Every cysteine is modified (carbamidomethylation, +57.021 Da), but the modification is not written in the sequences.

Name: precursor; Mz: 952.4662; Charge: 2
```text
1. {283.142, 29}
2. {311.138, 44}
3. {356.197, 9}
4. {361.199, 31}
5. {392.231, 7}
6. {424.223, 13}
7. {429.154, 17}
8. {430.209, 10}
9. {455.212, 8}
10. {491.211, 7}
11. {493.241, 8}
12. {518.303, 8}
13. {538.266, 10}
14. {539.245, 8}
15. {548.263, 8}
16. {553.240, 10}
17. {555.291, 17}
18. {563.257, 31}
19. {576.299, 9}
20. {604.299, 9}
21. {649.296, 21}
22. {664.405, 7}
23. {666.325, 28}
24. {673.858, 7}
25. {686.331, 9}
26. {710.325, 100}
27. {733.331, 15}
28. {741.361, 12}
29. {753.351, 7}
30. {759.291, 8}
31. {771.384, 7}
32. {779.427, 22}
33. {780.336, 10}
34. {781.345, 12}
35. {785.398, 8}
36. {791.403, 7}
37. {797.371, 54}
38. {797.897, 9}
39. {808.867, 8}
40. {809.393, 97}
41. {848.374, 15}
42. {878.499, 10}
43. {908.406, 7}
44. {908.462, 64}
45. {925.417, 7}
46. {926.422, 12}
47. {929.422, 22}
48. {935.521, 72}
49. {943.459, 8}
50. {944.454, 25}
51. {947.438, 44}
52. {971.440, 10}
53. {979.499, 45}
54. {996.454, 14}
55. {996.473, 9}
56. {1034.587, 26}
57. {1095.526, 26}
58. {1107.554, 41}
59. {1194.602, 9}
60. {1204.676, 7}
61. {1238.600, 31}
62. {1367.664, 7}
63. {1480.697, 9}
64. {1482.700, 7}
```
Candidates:
1) YFINQMQAVVFN(+0.98)DWK (probable)
Elemental formula: C90H126N20O24S
Monoisotopic mass: 1902.8975 Da
Mass error: +10.7 ppm
Cleavages seen: 10 of 14
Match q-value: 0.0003
Measured neutral mass: 1902.918 Da
Assignments: 563.257 (y4), 710.325 (y5), 809.393 (y6), 908.462 (y7), 979.499 (y8), 1107.554 (y9), 1238.600 (y10), 1480.697 (y12), 311.138 (b2), 424.223 (b3), 538.266 (b4), 666.325 (b5), 797.371 (b6), 925.417 (b7), 996.454 (b8), 1095.526 (b9), 1194.602 (b10), 430.209 (y3-H2O), 649.296 (b5-NH3), 780.336 (b6-NH3), 908.406 (b7-NH3), 283.142 (a2), 943.459 (precursor-H2O++), 356.197 (internal INQ)

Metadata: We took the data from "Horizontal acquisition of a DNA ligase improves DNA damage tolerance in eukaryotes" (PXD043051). The sample was taken from Adineta vaga. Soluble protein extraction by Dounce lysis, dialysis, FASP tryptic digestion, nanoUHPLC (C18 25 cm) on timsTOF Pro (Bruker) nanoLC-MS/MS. Recorded for this sample: material: whole animal soluble protein extract. Cleaved with trypsin. Data acquired on timsTOF Pro.